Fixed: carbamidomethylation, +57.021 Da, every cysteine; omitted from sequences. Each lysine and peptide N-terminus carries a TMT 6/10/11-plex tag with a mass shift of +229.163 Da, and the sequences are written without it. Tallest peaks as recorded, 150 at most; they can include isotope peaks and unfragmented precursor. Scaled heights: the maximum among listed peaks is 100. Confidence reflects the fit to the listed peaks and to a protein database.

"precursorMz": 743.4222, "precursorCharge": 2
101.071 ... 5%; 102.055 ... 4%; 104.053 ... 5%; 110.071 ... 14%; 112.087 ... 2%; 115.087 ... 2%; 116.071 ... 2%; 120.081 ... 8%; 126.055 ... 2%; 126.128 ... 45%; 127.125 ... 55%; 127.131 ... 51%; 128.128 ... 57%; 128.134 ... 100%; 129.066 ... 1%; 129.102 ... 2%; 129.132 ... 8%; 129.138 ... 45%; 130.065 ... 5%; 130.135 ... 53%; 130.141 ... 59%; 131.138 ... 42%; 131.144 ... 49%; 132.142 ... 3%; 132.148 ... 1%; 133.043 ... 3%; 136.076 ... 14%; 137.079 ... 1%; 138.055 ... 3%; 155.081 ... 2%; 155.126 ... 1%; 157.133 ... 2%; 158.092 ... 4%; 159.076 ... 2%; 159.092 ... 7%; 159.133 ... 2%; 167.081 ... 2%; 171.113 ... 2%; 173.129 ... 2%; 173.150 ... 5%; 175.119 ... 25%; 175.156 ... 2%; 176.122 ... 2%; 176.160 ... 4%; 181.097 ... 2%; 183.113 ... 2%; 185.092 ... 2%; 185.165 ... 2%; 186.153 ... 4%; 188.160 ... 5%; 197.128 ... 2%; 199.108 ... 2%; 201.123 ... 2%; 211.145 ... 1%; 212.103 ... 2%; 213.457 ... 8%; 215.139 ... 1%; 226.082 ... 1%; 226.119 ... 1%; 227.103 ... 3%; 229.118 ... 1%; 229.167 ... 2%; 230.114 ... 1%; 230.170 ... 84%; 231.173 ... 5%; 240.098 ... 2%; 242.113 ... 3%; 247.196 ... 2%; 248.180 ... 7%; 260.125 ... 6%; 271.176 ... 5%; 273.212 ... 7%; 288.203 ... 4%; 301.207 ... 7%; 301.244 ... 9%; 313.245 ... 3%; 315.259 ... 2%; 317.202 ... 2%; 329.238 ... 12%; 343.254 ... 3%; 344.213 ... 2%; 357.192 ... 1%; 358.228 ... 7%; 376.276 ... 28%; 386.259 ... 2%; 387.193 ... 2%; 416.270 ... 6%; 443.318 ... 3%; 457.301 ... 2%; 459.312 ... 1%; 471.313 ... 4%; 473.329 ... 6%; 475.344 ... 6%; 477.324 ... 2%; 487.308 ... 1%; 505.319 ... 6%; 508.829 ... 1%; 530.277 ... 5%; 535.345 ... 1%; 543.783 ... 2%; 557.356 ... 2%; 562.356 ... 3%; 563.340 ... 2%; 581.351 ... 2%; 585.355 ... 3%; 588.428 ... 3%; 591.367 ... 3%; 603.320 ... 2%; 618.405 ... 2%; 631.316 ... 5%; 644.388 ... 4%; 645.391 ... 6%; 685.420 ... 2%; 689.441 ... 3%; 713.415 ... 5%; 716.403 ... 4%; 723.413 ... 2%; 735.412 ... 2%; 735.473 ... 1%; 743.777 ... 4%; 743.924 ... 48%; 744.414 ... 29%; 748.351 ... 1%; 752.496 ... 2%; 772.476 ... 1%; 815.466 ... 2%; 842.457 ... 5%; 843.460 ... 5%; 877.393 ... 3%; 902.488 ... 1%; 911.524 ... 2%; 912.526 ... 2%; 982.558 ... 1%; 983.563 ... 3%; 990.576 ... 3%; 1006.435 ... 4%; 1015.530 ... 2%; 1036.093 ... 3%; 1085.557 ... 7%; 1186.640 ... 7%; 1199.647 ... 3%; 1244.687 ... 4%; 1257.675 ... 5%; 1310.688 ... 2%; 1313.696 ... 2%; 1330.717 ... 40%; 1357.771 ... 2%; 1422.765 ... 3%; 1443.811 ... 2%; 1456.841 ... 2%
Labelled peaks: y1 = 175.119, y2 = 288.203, y5 = 644.388, y8 = 1015.530, b1 = 301.207, b2 = 358.228, b3 = 471.313, b4 = 585.355, b5 = 713.415, b6 = 842.457, b8 = 1085.557, y1-NH3 = 158.092, y2-NH3 = 271.176, a1 = 273.212, a3 = 443.318, a5 = 685.420, immonium Q = 101.071, immonium E = 102.055, immonium R-NH3 = 112.087, immonium W = 159.092, cleaved tag = 230.170, reporter ion = 126.128, reporter ion = 127.125, reporter ion = 127.131, reporter ion = 128.128, reporter ion = 128.134, reporter ion = 129.132, reporter ion = 129.138, reporter ion = 130.135, reporter ion = 130.141, reporter ion = 131.138, reporter ion = 131.144, reporter ion 13C = 132.142, reporter ion 13C = 132.148, y1 13C = 176.122, cleaved tag 13C = 231.173
Best candidate: AGLNQEWGLIR
Certainty: high
Runners-up: none close
Modifications: only the fixed ones | Error: -0.3 ppm | Bonds covered: 9 of 10 | Organism: Homo sapiens | Observed mass: 1484.830 Da | Stretches of unproven order: W7-G8

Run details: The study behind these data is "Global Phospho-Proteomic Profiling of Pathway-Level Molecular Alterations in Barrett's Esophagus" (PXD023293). Taxon: Homo sapiens. Experimental condition: material: esophageal biopsy; multiplexed: Barrett's esophagus, paired adjacent normal and non-Barrett's control biopsies. The protease used was trypsin. Source instrument: Q Exactive HF-X. Multiply charged fragments may be listed at their singly charged m/z, since the data were charge-deconvoluted.